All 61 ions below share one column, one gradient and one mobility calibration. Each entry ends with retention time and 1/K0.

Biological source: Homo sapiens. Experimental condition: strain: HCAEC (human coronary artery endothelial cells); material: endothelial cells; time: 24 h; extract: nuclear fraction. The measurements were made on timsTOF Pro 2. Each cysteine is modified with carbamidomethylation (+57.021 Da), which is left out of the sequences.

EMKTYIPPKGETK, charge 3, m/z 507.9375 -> 1/K0 0.837, RT 9.5 min
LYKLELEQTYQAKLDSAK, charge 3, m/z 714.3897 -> 1/K0 0.954, RT 27.3 min
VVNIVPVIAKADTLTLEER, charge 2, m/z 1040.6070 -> 1/K0 1.319, RT 44.0 min
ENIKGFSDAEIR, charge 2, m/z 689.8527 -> 1/K0 1.002, RT 31.1 min
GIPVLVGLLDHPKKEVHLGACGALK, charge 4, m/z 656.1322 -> 1/K0 0.944, RT 36.4 min
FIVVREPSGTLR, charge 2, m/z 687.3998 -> 1/K0 1.013, RT 22.3 min
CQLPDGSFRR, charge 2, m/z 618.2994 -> 1/K0 0.933, RT 12.6 min
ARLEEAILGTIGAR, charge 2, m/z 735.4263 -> 1/K0 1.029, RT 34.2 min
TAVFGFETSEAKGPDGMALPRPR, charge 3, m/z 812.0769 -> 1/K0 0.986, RT 33.7 min
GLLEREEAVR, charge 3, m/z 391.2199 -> 1/K0 0.739, RT 13.4 min
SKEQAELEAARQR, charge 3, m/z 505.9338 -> 1/K0 0.814, RT 7.9 min
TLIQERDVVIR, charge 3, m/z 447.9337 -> 1/K0 0.773, RT 20.9 min
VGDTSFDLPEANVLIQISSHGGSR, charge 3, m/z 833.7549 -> 1/K0 1.058, RT 46.2 min
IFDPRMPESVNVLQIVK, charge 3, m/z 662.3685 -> 1/K0 0.883, RT 44.7 min
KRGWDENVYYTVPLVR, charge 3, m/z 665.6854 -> 1/K0 0.860, RT 30.8 min
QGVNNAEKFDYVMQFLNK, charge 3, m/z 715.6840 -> 1/K0 0.924, RT 42.2 min
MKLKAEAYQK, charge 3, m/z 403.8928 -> 1/K0 0.733, RT 8.1 min
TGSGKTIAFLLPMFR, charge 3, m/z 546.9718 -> 1/K0 0.864, RT 46.0 min
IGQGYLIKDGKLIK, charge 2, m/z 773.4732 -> 1/K0 1.090, RT 20.2 min
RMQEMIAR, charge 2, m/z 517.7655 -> 1/K0 0.876, RT 9.3 min
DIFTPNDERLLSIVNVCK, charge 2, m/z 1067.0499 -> 1/K0 1.224, RT 46.3 min
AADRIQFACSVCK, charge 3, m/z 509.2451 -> 1/K0 0.779, RT 16.4 min
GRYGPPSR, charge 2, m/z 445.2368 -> 1/K0 0.787, RT 7.3 min
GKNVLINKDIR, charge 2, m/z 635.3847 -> 1/K0 0.950, RT 9.8 min
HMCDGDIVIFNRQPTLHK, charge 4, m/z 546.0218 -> 1/K0 0.808, RT 23.1 min
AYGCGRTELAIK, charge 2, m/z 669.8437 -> 1/K0 0.991, RT 13.1 min
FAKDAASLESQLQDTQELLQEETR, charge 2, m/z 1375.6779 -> 1/K0 1.373, RT 43.1 min
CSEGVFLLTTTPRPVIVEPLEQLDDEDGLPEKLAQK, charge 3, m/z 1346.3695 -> 1/K0 1.275, RT 50.0 min
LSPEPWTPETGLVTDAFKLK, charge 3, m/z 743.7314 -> 1/K0 1.011, RT 46.2 min
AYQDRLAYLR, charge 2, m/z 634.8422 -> 1/K0 0.971, RT 18.1 min
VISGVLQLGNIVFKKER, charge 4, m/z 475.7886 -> 1/K0 0.799, RT 39.6 min
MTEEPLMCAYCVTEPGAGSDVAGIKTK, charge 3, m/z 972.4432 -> 1/K0 1.166, RT 36.3 min
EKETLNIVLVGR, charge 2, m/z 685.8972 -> 1/K0 0.966, RT 27.2 min
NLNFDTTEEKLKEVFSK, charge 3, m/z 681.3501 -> 1/K0 0.904, RT 38.7 min
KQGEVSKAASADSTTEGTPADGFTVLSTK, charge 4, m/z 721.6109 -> 1/K0 0.990, RT 22.8 min
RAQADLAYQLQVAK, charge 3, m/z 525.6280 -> 1/K0 0.820, RT 20.8 min
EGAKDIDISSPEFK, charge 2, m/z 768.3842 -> 1/K0 1.024, RT 21.7 min
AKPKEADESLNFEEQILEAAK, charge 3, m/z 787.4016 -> 1/K0 0.946, RT 35.4 min
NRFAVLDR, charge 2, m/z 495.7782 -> 1/K0 0.822, RT 13.9 min
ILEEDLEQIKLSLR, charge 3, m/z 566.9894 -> 1/K0 0.848, RT 40.4 min
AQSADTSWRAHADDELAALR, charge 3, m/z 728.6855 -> 1/K0 0.937, RT 25.3 min
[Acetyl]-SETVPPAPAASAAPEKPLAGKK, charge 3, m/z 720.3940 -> 1/K0 0.945, RT 19.9 min
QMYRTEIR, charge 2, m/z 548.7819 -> 1/K0 0.866, RT 9.2 min
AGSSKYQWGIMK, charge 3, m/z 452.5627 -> 1/K0 0.750, RT 17.6 min
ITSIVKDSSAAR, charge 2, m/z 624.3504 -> 1/K0 0.946, RT 9.9 min
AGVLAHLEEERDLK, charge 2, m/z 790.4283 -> 1/K0 1.098, RT 19.5 min
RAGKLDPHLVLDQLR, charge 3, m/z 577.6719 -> 1/K0 0.824, RT 26.2 min
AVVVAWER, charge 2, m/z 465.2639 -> 1/K0 0.797, RT 21.1 min
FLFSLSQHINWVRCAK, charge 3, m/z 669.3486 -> 1/K0 0.921, RT 40.8 min
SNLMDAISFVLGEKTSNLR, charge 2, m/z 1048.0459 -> 1/K0 1.288, RT 50.9 min
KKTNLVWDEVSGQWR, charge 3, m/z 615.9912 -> 1/K0 0.833, RT 26.7 min
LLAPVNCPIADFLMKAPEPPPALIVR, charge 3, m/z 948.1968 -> 1/K0 1.065, RT 52.0 min
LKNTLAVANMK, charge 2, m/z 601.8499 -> 1/K0 0.941, RT 14.1 min
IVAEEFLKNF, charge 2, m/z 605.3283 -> 1/K0 0.902, RT 42.8 min
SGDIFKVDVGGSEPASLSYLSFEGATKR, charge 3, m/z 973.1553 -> 1/K0 1.195, RT 42.8 min
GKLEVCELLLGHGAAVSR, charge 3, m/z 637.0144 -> 1/K0 0.922, RT 31.7 min
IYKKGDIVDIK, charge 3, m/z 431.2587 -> 1/K0 0.800, RT 12.1 min
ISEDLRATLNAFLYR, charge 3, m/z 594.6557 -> 1/K0 0.833, RT 45.2 min
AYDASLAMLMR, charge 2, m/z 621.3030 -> 1/K0 0.990, RT 37.5 min
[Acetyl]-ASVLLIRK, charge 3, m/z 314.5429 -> 1/K0 0.718, RT 20.4 min
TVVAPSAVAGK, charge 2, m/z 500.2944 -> 1/K0 0.807, RT 13.0 min